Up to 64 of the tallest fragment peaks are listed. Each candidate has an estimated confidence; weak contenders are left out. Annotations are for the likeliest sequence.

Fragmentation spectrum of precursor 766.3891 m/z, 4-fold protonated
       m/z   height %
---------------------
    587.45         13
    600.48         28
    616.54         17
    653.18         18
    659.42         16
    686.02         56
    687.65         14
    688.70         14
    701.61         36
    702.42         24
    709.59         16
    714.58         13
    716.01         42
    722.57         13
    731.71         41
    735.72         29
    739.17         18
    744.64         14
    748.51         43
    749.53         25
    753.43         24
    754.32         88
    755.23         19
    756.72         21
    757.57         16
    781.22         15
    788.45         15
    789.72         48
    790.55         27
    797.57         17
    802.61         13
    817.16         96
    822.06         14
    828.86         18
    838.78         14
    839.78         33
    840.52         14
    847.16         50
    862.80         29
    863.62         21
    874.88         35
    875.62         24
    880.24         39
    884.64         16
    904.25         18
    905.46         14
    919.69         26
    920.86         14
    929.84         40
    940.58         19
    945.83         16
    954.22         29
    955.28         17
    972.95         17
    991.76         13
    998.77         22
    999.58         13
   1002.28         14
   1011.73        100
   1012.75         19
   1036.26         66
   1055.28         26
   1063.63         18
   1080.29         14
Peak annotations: 600.48 = y6; 701.61 = y7; 686.02 = y14²⁺; 735.72 = y15²⁺; 817.16 = y16²⁺; 1080.29 = y22²⁺; 716.01 = b15²⁺; 847.16 = b17²⁺; 797.57 = b16²⁺ or y8-NH3
First choice: TQALGTMSNPGSDGIYVPESDGALTGGILIK
Probability correct: 60%
Precursor neutral mass: 3061.527 Da

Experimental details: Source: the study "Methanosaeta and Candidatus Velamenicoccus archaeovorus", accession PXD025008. Sample conditions: run type: fraction series; organism: Methanosaeta and Candidatus Velamenicoccus archaeovorus (enrichment culture); material: cells; medium: methanogenic medium with limonene as carbon source; extract: 10 000 S pellet (10kS cells); fraction: gel slice 04. For digestion, trypsin was used. Fragmentation: CID; instrument: LTQ Orbitrap Velos. Expect fragment mass errors of up to 0.5 m/z.